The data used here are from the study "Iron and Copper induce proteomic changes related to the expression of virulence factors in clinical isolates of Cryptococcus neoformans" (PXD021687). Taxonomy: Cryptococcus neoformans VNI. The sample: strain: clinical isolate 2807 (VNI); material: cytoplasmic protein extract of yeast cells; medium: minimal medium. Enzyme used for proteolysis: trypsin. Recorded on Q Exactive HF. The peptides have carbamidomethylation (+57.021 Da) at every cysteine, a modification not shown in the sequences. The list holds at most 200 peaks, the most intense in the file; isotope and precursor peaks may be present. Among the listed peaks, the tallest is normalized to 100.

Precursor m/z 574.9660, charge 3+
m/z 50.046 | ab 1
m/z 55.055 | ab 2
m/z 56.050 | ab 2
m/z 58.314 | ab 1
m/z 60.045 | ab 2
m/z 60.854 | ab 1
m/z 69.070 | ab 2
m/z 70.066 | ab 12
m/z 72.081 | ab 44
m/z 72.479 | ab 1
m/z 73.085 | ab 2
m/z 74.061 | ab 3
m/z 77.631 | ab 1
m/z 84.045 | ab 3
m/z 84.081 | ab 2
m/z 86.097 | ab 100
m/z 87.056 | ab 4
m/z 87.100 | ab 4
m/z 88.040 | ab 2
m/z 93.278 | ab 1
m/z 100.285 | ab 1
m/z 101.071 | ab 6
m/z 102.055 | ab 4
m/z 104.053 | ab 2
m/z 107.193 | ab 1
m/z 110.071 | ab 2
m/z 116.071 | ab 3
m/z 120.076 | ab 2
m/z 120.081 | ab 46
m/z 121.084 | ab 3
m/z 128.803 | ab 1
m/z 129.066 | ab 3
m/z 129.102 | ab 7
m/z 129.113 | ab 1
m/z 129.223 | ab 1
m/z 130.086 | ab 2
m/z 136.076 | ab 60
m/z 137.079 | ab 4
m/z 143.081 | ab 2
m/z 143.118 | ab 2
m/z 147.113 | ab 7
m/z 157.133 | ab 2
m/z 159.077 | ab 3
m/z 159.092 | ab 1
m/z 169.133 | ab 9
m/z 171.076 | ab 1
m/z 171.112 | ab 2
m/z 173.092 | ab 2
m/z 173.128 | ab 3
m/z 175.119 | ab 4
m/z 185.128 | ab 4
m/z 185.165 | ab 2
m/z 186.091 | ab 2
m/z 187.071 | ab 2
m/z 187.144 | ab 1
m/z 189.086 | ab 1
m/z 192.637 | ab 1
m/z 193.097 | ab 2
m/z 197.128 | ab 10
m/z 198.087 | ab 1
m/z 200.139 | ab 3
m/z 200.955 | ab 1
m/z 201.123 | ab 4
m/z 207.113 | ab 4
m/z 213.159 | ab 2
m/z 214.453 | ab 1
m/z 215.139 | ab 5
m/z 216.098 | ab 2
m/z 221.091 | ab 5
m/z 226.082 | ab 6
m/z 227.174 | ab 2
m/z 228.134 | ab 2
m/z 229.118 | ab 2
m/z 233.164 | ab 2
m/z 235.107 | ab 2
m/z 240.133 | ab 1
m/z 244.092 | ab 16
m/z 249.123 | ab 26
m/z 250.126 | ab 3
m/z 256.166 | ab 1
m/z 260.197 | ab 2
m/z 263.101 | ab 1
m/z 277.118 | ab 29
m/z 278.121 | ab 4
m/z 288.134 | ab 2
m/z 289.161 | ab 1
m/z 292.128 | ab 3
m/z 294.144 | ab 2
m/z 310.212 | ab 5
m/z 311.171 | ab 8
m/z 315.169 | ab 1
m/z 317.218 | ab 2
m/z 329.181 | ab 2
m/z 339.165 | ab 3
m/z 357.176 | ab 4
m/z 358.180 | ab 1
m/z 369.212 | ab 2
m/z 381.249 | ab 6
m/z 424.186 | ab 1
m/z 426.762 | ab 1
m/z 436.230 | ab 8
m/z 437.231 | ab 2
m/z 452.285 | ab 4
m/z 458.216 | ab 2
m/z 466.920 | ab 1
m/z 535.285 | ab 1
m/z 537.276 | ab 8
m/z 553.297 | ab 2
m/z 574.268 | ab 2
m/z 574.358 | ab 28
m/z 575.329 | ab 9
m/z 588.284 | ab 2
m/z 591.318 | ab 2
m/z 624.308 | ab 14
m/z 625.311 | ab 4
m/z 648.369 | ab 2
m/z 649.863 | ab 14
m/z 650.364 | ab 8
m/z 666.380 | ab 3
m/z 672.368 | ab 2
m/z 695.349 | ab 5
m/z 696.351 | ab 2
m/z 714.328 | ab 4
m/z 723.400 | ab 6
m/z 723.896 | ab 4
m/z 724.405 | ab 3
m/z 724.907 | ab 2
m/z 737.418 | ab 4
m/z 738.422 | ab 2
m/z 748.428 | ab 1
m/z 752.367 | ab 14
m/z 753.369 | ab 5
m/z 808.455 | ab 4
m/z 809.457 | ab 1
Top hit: ENIPVLAAYGASTFNR - 99%
Modified residues: none
Calculated monoisotopic mass: 1721.8737 Da
Precursor error: +1.4 ppm
Bond coverage: 13 of 15
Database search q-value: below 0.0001
From protein: ATP-dependent (S)-NAD(P)H-hydrate dehydratase (CNAG_05097, J9VIT7)
Residues: 288-303
Protein's organism: Cryptococcus neoformans
Neutral mass: 1721.876 Da
Order not fixed by the main ion series: E1-N2, P4-V5
Assigned peaks: L/I immonium 86.097, Y immonium 136.076, F immonium 120.081, V immonium 72.081, int(TF) 249.123, b2 244.092, y7 752.367, y5 624.308, P immonium 70.066, int(PV) 197.128, int(PV-CO) 169.133, y3 436.230, y4 537.276, int(GA-CO) 101.071, b2-H2O 226.082, int(PVLA) 381.249, int(IPV) 310.212, y7 M+1 753.369, int(YG) 221.091, y6 695.349, y1 175.119, b3 357.176, L/I immonium M+1 87.100, b8 808.455, Y immonium M+1 137.079, a1 102.055, N immonium 87.056, b7 737.418, int(PVLAA) 452.285, int(AY-CO) 207.113, int(LA) 185.128, y5 M+1 625.311, int(TF) M+1 250.126, b6 666.380, F immonium M+1 121.084, b3-H2O 339.165, int(AYG) 292.128, int(NI-CO) 200.139, T immonium 74.061, int(GA) 129.066, int(AS) 159.077, E-H2O immonium 84.045, int(VL-CO) 185.165, int(AY) 235.107, b6-H2O 648.369, int(NI) 228.134, b5 553.297, S immonium 60.045, y6 M+1 696.351, int(LA-CO) 157.133, a2 216.098, int(AA) 143.081, V immonium M+1 73.085, int(YG-CO) 193.097, a3 329.181, y3 M+1 437.231, int(VL) 213.159, y8^2 458.216, b7 M+1 738.422, int(ST-H2O) 171.076, b5-H2O 535.285, b3 M+1 358.180, int(ST) 189.086, b8 M+1 809.457, y2 289.161, int(LAA) 256.166, R immonium 129.113